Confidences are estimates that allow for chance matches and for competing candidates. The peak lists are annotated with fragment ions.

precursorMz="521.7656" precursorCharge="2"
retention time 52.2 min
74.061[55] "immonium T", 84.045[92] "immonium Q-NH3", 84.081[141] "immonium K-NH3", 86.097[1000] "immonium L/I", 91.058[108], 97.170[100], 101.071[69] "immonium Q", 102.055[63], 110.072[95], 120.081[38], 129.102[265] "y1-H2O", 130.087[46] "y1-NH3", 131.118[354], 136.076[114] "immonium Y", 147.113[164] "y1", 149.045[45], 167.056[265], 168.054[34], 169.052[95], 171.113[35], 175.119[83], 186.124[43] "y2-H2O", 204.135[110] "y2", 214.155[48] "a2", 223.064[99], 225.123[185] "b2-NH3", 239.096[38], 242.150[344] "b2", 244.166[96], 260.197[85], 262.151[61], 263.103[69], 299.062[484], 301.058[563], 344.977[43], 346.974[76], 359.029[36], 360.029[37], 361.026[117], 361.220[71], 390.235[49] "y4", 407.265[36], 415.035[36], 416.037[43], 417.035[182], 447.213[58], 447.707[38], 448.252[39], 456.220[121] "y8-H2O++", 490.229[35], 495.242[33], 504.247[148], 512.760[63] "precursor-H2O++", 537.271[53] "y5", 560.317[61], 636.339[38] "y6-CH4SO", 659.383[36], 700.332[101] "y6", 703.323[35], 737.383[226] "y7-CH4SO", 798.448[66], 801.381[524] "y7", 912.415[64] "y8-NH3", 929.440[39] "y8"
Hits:
- LQTYM[+15.9949]SVGK | 99%
Molecular formula: C45H75N11O15S
Theoretical neutral mass: 1041.5165 Da
Mass error: +0.2 ppm
Explained intensity: 49%
Bonds covered: 7 of 8
Protein's organism: Drosophila melanogaster

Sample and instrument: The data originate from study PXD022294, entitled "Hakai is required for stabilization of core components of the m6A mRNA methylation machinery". The sample derives from Drosophila melanogaster. Sample details: strain: S2R+; material: cells; genotype: control knockdown (lacZ dsRNA). The digestion used trypsin. The spectra come from Q Exactive Plus, and fragmentation was by HCD.